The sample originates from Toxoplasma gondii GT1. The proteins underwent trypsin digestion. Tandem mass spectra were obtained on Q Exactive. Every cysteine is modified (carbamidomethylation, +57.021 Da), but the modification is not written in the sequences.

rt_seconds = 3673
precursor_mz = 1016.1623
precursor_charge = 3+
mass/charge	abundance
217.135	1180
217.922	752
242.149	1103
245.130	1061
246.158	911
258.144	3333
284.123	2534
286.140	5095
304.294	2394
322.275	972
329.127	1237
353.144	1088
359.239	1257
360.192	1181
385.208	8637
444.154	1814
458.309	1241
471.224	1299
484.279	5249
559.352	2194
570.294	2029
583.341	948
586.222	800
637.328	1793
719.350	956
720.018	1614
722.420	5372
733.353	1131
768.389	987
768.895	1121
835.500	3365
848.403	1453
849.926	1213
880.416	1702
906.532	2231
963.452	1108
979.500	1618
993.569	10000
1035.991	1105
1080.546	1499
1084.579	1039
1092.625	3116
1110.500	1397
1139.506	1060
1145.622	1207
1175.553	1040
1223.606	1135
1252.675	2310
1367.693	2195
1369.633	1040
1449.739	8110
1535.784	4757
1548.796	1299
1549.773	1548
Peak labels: 217.135 [a2+], 242.149 [int(IQ)], 245.130 [b2+], 246.158 [y2+], 258.144 [int(VSA)], 284.123 [int(PAD)], 329.127 [int(CPA)], 359.239 [y3+], 360.192 [int(PVY)], 444.154 [int(CPAD)], 458.309 [y4+], 471.224 [b4+], 559.352 [y5+], 570.294 [b5+], 722.420 [y6+], 733.353 [b6+], 768.389 [y14++], 768.895 [y14++ isotope], 835.500 [y7+], 848.403 [y15++], 880.416 [b7+], 906.532 [y8+], 963.452 [b8-H2O+], 993.569 [y9+], 1092.625 [y10+], 1110.500 [b9+], 1223.606 [b10+], 1252.675 [y11+], 1367.693 [y12+], 1535.784 [y14+]
Rank 1: LMEPVYFTEIQCPADCVSAIYTVLAR, probability 99%
Calculated mass: 3045.4650 Da; Explained intensity: 56%; Cleavages seen: 20 of 25; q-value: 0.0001; Source protein: Elongation factor 2 family protein (TGGT1_286080, S7UP08); Taxon: Toxoplasma gondii